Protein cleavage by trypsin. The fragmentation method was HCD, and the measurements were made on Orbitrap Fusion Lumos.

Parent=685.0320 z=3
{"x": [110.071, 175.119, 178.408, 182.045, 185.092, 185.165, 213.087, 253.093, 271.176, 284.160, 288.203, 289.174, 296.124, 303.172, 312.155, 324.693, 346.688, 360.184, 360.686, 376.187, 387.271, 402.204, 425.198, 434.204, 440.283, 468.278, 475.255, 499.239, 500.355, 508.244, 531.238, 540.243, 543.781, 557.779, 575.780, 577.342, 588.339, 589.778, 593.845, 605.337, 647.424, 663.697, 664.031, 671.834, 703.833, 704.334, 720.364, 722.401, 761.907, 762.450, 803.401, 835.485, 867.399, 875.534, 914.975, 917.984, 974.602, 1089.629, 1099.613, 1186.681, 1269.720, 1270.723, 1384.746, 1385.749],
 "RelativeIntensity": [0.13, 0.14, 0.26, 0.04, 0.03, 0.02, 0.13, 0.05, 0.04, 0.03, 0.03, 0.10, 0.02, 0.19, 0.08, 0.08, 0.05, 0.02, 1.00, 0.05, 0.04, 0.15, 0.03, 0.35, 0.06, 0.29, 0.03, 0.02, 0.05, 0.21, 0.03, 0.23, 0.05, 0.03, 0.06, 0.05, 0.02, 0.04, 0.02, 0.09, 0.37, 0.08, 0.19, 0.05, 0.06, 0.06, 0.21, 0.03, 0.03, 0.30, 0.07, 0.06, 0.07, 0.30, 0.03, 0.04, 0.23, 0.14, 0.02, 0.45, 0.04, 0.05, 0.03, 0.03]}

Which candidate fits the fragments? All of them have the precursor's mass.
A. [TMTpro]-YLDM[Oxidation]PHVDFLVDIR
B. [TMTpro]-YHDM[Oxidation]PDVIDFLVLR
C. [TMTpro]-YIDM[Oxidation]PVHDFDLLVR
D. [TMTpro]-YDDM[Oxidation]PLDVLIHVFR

B, sequence [TMTpro]-YHDM[Oxidation]PDVIDFLVLR. Matched b and y ions stand at 4 for A, 21 for B, 5 for C and 2 for D.

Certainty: 99%
Annotation:
immonium H: 110.07
y1: 175.12
int. PD-CO: 185.09
int. PD: 213.09
int. HD: 253.09
y2-NH3: 271.18
y2: 288.20
b2++: 303.17
int. PDV: 312.16
b3++: 360.69
int. IDF: 376.19
y3: 387.27
b4-H2O++: 425.20
b4++: 434.20
a1: 440.28
b1: 468.28
int. VIDF: 475.26
y4: 500.36
b6-H2O++: 531.24
b6++: 540.24
a2: 577.34
b7++: 589.78
y10++: 593.85
b2: 605.34
y5: 647.42
parent-CH4SO+++: 663.70
b9++: 703.83
b9++ isotope: 704.33
b3: 720.36
y6: 762.45
b4-CH4SO: 803.40
b4: 867.40
y7: 875.53
y8: 974.60
y9: 1089.63
y10: 1186.68
y11-CH4SO: 1269.72
y11-CH4SO isotope: 1270.72
y12-CH4SO: 1384.75
y12-CH4SO isotope: 1385.75